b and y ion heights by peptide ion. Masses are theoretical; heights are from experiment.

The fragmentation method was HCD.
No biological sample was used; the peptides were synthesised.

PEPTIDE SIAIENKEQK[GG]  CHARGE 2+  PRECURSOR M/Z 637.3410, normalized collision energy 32
    201.123   909 b2
    261.156   360 y1
    272.160   989 b3
    385.245   90 b4
    389.214   140 y2
    445.222   40 y6(2+)
    501.764   50 y7(2+)
    518.257   70 y3
    537.283   120 y8(2+)
    646.352   220 y4
    760.395   490 y5
    885.468   80 b8
    889.437   999 y6
    1002.521   440 y7
    1013.526   130 b9
    1073.559   799 y8

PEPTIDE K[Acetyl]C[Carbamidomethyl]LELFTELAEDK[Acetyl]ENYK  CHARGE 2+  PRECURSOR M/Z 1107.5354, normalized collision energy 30
    147.113   40 y1
    310.176   120 y2
    331.143   999 b2
    424.219   220 y3
    444.228   599 b3
    553.262   180 y4
    573.270   669 b4
    686.354   270 b5
    723.367   320 y5
    833.423   90 b6
    838.394   290 y6
    934.470   40 b7
    967.437   390 y7
    1038.474   669 y8
    1063.513   80 b8
    1151.558   440 y9
    1176.597   30 b9
    1280.600   320 y10
    1381.648   589 y11
    1528.717   509 y12
    1641.801   170 y13
    1770.843   100 y14

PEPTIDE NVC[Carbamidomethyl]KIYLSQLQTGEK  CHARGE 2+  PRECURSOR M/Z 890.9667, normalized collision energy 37
    147.113   300 y1
    214.119   599 b2
    276.155   100 y2
    333.177   440 y3
    374.149   809 b3
    402.217   360 y7(2+)
    434.225   919 y4
    502.244   180 b4
    562.283   490 y5
    615.328   519 b5
    675.367   490 y6
    704.396   40 y12(2+)
    778.392   140 b6
    784.411   30 y13(2+)
    803.426   150 y7
    890.458   829 y8
    891.476   190 b7
    978.508   30 b8
    1003.542   659 y9
    1106.566   40 b9
    1166.605   999 y10
    1279.689   470 y11
    1407.784   140 y12
    1567.815   140 y13

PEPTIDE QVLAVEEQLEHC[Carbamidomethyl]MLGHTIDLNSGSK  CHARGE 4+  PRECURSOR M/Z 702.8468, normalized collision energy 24
    147.113   26 y1
    228.134   263 b2
    341.218   79 b3
    412.255   53 b4
    536.275   26 y10(2+)
    600.279   53 y16(3+)
    605.325   53 y6
    637.973   26 y17(3+)
    680.659   53 y18(3+)
    697.012   26 b18(3+)
    720.352   79 y7
    723.674   184 y19(3+)
    766.688   894 y20(3+)
    799.711   920 y21(3+)
    823.390   762 y22(3+)
    833.436   79 y8
    835.393   53 y15(2+)
    861.084   999 y23(3+)
    888.091   26 b24(3+)
    894.107   53 y24(3+)
    899.914   79 y16(2+)
    934.484   79 y9
    937.948   53 b16(2+)

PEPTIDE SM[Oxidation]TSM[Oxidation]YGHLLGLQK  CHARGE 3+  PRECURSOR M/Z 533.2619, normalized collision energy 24
    147.113   50 y1
    235.075   280 b2
    275.171   20 y2
    336.122   50 b3
    404.756   20 y7(2+)
    433.266   20 y8(2+)
    445.277   40 y4
    464.170   20 b8(2+)
    514.798   30 y9(2+)
    520.712   20 b9(2+)
    558.361   50 y5
    588.316   70 y10(2+)
    631.832   250 y11(2+)
    671.445   40 y6
    682.356   999 y12(2+)
    755.873   20 y13(2+)
    808.504   10 y7
    865.525   10 y8
    1028.589   10 y9

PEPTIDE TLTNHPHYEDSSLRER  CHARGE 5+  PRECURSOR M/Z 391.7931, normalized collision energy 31
    175.119   180 y1
    215.139   80 b2
    287.177   10 y4(2+)
    304.162   50 y2
    330.693   40 y5(2+)
    374.209   719 y6(2+)
    431.206   240 y10(3+)
    431.723   320 y7(2+)
    463.557   260 y11(3+)
    496.244   400 y8(2+)
    509.243   120 y12(3+)
    547.257   40 b9(2+)
    577.775   729 y9(2+)
    580.940   70 y14(3+)
    646.305   360 y10(2+)
    694.831   999 y11(2+)
    747.411   80 y6
    862.438   20 y7
    991.480   20 y8
    1154.544   20 y9